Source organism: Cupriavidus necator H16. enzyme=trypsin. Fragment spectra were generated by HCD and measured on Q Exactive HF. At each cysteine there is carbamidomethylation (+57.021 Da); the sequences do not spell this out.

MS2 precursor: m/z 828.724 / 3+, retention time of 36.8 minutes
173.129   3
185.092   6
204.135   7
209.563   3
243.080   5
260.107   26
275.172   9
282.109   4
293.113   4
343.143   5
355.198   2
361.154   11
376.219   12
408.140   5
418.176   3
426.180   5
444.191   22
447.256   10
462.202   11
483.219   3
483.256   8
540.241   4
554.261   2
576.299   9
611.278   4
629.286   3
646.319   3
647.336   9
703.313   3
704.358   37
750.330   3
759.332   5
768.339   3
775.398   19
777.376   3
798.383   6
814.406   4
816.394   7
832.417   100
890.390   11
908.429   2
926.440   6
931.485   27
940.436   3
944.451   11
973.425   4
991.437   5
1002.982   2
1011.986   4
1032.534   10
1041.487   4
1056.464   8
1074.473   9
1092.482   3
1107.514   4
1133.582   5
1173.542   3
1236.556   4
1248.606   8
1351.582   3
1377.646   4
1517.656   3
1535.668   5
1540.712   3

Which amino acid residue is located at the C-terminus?
It is lysine (K).

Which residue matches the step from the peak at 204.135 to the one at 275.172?
The gap amounts to 71.037; the matching residue is alanine (A) at residue mass 71.037.

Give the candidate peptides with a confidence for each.
MQTTPSGLQYEDTTVGAGAEATAGK, probability 0.99

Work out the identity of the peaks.
y10 = 832.417; y8 = 704.358; y11 = 931.485; b2 = 260.107; b4-18 = 444.191; y9 = 775.398; y4 = 376.219; b4 = 462.202; b9 = 944.451; b3 = 361.154; y12 = 1032.534; y5 = 447.256; y3 = 275.172; y7 = 647.336; y6 = 576.299; y14 = 1248.606; int. PSGLQ = 483.256; y2 = 204.135; b8 = 816.394; int. PS = 185.092; b9-18 = 926.440; b8-18 = 798.383; b14-18 = 1535.668; y13 = 1133.582; b3-18 = 343.143; b2-17 = 243.080; int. YED = 408.140; b10 = 1107.514; int. YE = 293.113; y10-18 = 814.406; y15 = 1377.646; y21(2+) = 1011.986; b11 = 1236.556; b7 = 703.313; b12 = 1351.582; int. PSGLQY = 646.319; y16 = 1540.712; y21-18(2+) = 1002.982; int. PSGL = 355.198

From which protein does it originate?
Peptidyl-prolyl cis-trans isomerase (H16_A2790, Q0K802), residues 1 to 25.

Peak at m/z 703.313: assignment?
The m/z 703.313 peak is b7, meaning the first 7 residues (MQTTPSG), charge 1+.

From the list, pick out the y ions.
y2, y3, y4, y5, y6, y7, y8, y9, y10, y11, y12, y13, y14, y15, y16 and y21.

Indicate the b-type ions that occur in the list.
b2, b3, b4, b7, b8, b9, b10, b11 and b12.